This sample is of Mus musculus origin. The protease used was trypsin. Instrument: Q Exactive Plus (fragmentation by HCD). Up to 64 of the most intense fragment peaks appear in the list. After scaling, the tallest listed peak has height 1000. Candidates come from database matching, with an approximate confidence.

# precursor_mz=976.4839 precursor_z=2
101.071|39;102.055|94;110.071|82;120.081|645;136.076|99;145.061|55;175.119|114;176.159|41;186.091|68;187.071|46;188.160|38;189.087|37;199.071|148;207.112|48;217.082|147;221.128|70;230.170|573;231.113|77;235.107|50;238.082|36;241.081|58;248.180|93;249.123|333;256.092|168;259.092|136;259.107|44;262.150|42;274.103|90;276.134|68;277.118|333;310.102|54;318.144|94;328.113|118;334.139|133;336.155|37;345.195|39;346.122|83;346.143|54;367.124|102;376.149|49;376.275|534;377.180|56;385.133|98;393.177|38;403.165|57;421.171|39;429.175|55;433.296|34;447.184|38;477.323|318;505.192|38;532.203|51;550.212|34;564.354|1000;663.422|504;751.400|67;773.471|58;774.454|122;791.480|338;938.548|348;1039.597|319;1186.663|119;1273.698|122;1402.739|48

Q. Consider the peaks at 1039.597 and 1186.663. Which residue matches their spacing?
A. Gap 147.066: phenylalanine (F), residue mass 147.068.

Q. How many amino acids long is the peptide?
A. 15 residues.

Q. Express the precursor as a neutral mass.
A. 1950.953 Da, the result of (m/z minus 1.00728) times 2.

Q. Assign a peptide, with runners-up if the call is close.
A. {"FEGSEESFTFQVSTK[+229.1629]": "90%"}

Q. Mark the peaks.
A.
y(1): 376.275
y(2): 477.323
y(3): 564.354
y(4): 663.422
y(5): 791.480
y(6): 938.548
y(7): 1039.597
y(8): 1186.663
y(9): 1273.698
y(10): 1402.739
b(2): 277.118
b(3): 334.139
b(4): 421.171
b(5): 550.212
y(5)-H2O: 773.471
y(5)-NH3: 774.454
b(2)-H2O: 259.107
b(5)-H2O: 532.203
a(2): 249.123
a(4): 393.177
internal-GS: 145.061
internal-EG: 187.071
internal-ST: 189.087
internal-SE-H2O: 199.071
internal-SF-CO: 207.112
internal-SE: 217.082
internal-SF: 235.107
internal-EE-H2O: 241.081
internal-EGS-H2O: 256.092
internal-EE: 259.092
internal-EGS: 274.103
internal-FQ: 276.134
internal-SFT-H2O: 318.144
internal-SEE-H2O: 328.113
internal-SFT: 336.155
internal-SEE: 346.122
internal-TFQ: 377.180
imm Q: 101.071
imm E: 102.055
imm F: 120.081
whole tag: 230.170

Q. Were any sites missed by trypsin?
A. None.